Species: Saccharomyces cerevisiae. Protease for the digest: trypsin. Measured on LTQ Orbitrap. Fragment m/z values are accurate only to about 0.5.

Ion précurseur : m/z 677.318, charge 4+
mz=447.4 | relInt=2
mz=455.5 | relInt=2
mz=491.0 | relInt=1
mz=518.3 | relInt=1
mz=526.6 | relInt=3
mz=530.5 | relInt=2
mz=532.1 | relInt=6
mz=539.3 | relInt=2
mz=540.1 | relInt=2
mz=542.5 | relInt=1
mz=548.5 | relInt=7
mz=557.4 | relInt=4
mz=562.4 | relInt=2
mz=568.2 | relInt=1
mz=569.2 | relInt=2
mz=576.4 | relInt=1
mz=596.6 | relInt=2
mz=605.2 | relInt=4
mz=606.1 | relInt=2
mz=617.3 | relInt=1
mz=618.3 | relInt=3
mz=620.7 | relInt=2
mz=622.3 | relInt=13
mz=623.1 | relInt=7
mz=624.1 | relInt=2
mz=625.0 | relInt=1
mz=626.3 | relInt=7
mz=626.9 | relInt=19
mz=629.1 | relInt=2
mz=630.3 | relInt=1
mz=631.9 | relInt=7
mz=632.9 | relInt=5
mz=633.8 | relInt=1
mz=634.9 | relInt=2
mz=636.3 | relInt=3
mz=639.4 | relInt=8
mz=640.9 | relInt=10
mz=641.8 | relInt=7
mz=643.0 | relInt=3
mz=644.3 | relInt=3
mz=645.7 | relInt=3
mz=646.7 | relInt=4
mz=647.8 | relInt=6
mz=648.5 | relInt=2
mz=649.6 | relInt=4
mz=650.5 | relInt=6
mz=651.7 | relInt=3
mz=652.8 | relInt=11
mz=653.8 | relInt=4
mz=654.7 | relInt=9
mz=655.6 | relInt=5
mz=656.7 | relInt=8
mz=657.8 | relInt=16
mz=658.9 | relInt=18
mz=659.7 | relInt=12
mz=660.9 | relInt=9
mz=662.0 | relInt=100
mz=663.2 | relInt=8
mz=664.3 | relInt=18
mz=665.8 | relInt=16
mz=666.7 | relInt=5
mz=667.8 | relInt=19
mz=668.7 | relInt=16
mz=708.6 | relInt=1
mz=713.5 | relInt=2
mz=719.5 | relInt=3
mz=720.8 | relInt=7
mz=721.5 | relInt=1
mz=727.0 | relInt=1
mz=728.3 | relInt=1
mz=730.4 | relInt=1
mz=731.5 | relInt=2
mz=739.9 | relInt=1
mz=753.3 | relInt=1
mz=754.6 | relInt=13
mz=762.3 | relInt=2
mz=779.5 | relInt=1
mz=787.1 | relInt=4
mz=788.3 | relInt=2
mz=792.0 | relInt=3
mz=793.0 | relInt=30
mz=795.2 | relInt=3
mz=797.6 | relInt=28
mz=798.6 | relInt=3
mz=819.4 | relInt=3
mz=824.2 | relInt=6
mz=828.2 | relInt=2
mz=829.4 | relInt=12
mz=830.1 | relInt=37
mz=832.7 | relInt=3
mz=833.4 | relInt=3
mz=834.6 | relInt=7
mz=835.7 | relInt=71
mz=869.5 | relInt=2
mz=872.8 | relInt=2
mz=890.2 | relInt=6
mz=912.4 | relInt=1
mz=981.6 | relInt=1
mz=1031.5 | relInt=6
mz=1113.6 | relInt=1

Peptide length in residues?
A total of 25 residues.

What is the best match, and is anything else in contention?
TTQDTFPHNAPASSPAYTDDAHSLR(+6.02)
Confidence: confident
Competing matches: none in contention

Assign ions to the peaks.
819.4 y7, 713.5 y13(2+), 797.6 y15(2+), 639.4 y18(3+), 754.6 y21(3+), 793.0 y22(3+), 835.7 y23(3+)

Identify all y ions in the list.
y7, y13, y15, y18, y21, y22 and y23.

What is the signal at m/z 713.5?
The ion y13(2+) accounts for m/z 713.5: the last 13 residues (SSPAYTDDAHSLR), charge 2+.